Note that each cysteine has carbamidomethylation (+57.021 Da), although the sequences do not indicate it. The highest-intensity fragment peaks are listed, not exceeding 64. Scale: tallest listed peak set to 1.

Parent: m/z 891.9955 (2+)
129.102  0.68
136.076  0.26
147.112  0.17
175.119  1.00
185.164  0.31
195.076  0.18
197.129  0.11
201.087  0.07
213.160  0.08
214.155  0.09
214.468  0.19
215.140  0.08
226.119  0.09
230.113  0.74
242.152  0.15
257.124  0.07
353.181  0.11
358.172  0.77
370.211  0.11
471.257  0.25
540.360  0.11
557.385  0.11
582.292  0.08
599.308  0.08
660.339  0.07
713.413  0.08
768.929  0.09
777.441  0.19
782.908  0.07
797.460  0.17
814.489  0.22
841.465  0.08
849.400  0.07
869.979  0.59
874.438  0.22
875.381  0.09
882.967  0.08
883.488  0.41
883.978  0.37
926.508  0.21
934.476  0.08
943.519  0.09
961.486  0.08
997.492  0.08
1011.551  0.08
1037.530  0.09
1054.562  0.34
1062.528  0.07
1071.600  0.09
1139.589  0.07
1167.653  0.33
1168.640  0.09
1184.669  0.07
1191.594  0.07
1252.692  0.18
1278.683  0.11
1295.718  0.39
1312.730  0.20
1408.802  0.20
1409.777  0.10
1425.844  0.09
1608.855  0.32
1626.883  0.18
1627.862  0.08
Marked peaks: 175.119 y1, 557.385 y4, 814.489 y6, 943.519 y7, 1071.600 y8, 1184.669 y9, 1312.730 y10, 713.413 y11^2+, 777.441 y12^2+, 841.465 y13^2+, 230.113 b2, 358.172 b3, 471.257 b4, 599.308 b5, 1608.855 b13, 540.360 y4-NH3, 797.460 y6-NH3, 926.508 y7-NH3, 1054.562 y8-NH3, 1167.653 y9-NH3, 1295.718 y10-NH3, 1408.802 y11-NH3, 768.929 y12-NH3^2+, 582.292 b5-NH3, 883.488 precursor-NH3^2+, 214.155 internal QI-CO, 242.152 internal QI, 257.124 internal QQ, 370.211 internal QQI
Plausible peptides:
1. TQQIQLQEQEIIRR	99%
Chemical formula: C75H131N25O25; Mass error: +0.9 ppm; Backbone bonds with an ion: 10 of 13; Neutral mass: 1781.976 Da; Order taken from the database: Q9-E10, I11-R13

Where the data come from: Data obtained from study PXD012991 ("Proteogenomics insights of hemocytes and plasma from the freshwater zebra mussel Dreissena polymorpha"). The sample was obtained from Dreissena polymorpha. The proteins underwent trypsin digestion. The mass spectrometer used for acquisition was Q Exactive.